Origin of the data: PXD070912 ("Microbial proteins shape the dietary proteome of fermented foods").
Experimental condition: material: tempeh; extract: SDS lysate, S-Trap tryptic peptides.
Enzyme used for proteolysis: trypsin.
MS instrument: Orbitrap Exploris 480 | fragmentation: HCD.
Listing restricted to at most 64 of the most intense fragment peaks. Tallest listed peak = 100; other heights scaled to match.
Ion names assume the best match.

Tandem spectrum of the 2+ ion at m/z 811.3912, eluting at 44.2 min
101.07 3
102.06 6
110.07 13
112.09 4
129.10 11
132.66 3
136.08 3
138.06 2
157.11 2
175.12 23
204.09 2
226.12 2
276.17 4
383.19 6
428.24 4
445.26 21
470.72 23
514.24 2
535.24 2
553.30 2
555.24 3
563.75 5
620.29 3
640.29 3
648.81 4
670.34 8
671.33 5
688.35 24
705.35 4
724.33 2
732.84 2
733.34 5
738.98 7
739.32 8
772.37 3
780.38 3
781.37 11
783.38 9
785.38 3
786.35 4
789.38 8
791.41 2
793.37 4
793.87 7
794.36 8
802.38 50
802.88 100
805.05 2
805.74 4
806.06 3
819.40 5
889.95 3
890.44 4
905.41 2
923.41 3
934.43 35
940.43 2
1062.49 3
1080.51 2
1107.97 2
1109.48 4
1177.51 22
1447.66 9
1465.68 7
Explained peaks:
- y1 +R, 175.12
- y3 +NR, 445.26
- y5 +QD, 688.35
- y7 +HD, 940.43
- y7++, 470.72
- y9++ +GE, 563.75
- y10++ +L, 620.29
- y11++ +G, 648.81
- y12++ +L, 705.35
- b4, 383.19
- b6 +LG, 553.30
- b8 +EH, 819.40
- b9 +D, 934.43
- b10 +Q, 1062.49
- b11 +D, 1177.51
- b13 +NR, 1447.66
- b13++, 724.33
- y1-H2O, 157.11
- y3-NH3, 428.24
- y5-H2O, 670.34
- y6-NH3, 786.35
- y7-NH3, 923.41
- y9-NH3, 1109.48
- y9-NH3++, 555.24
- y11-NH3++, 640.29
- a8, 791.41
- precursor-H2O++, 802.38
- precursor-NH3++, 802.88
- QDNR internal, 514.24
- Imm-Q, 101.07
- Imm-E, 102.06
- Imm-H, 110.07
- Imm-R-NH3, 112.09
Top hit: (-17.03)-QTLGLGEHDQDNRR
Estimated confidence: firm
Mods: cyclisation to pyroglutamate on the N-terminus; Theoretical neutral mass: 1620.7604 Da; Precursor mass error: +4.6 ppm; Matched intensity: 74%; Backbone bonds with an ion: 11 of 13; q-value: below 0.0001; Observed mass: 1620.768 Da